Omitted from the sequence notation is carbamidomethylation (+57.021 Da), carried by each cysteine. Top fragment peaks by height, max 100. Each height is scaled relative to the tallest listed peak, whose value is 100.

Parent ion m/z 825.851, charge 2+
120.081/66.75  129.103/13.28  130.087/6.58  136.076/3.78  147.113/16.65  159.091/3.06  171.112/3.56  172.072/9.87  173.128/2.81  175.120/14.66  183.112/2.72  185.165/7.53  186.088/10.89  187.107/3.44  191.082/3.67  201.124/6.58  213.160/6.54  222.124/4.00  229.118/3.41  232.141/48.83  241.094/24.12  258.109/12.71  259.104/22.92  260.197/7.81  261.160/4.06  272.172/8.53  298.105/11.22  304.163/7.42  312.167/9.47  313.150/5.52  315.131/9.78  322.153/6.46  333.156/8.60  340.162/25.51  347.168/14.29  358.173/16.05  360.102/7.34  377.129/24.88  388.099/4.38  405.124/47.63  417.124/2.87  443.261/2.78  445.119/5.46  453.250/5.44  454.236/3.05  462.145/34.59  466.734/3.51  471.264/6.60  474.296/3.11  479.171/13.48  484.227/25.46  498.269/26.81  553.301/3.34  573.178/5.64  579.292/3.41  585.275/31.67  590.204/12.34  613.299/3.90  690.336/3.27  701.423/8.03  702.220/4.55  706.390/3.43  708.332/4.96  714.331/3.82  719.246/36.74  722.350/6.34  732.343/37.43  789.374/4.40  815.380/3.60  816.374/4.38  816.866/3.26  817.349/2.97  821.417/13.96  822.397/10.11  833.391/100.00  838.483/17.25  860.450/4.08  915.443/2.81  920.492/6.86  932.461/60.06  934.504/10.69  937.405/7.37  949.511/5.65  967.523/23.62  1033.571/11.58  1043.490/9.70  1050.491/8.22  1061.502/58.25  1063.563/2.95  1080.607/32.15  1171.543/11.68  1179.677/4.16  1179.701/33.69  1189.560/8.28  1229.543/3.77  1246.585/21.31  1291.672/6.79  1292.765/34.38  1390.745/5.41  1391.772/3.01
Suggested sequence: CN(-17.03)FGQEVTFTHDGR
Certainty: likely
Measured neutral mass: 1649.687 Da
Peak identities: 833.391 y7; 120.081 imm(F); 932.461 y8; 1061.502 y9; 232.141 y2; 405.124 b3; 732.343 y6; 719.246 b6; 462.145 b4; 585.275 y5; 484.227 y4; 377.129 a3; 1246.585 y11; 175.120 y1; 347.168 y3; 258.109 int. QE; 590.204 b5; 1171.543 y10-H2O; 186.088 int. GQ; 315.131 int. GQE; 1043.490 y9-H2O; 333.156 int. FGQ; 1189.560 y10; 201.124 int. VT; 573.178 b5-NH3; 445.119 b4-NH3; 702.220 b6-NH3; 388.099 b3-NH3; 714.331 y6-H2O; 815.380 y7-H2O; 466.734 y8(2+); 229.118 int. EV; 173.128 int. VT-CO; 183.112 int. VT-H2O

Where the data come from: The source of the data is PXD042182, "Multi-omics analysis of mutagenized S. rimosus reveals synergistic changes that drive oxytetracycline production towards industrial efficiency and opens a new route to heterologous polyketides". Sample: Streptomyces rimosus subsp. rimosus. Sample details: material: cells. Proteolysis was carried out with trypsin. The experiment used Q Exactive HF as its mass spectrometer. Fragment m/z values are singly charged equivalents where a charge could be assigned, and as recorded otherwise.